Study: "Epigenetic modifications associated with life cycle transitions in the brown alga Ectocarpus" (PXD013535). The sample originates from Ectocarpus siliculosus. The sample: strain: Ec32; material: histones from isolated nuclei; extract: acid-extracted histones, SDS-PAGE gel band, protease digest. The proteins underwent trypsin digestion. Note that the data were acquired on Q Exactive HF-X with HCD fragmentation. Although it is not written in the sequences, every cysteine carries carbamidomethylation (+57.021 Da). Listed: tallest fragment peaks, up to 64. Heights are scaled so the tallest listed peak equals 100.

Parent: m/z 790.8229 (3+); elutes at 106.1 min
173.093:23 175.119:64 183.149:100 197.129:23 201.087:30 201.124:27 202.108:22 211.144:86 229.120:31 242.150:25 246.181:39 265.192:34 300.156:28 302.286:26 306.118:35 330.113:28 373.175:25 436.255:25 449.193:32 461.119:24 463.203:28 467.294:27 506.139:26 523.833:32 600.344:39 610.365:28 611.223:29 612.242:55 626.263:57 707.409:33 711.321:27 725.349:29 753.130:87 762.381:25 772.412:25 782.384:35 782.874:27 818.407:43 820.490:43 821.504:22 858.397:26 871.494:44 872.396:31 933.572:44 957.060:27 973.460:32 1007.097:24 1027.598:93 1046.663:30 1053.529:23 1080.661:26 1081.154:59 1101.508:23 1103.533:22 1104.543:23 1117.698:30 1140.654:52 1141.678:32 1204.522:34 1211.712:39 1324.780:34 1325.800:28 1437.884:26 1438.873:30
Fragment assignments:
a2 183.15
b2 211.14
int(AIG) 242.15
y2 246.18
y7^2+ 436.26
y21^3+ 753.13
b8 820.49
y7 871.49
b9 933.57
y9 1027.60
b10 1046.66
y20^2+ 1080.66
y20^2+ isotope 1081.15
y11 1211.71
y12 1324.78
y13 1437.88
Rank 1: IPPLGTLQIILAIGVHELFVVK
Est. probability: 90%
Modified residues: none
Molecular formula: C115H192N26O27
Calculated mass: 2369.4450 Da
Error: +0.8 ppm
Matched intensity: 35%
Bonds covered: 9 of 21
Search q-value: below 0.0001
Source protein: Light harvesting complex protein (LHCP6, D7FNP8)
Residues: 84-105
Organism: Ectocarpus siliculosus
Residues the ladder does not order: P3-Q8, A12-I13, G14-V15, H16-V20, V21-K22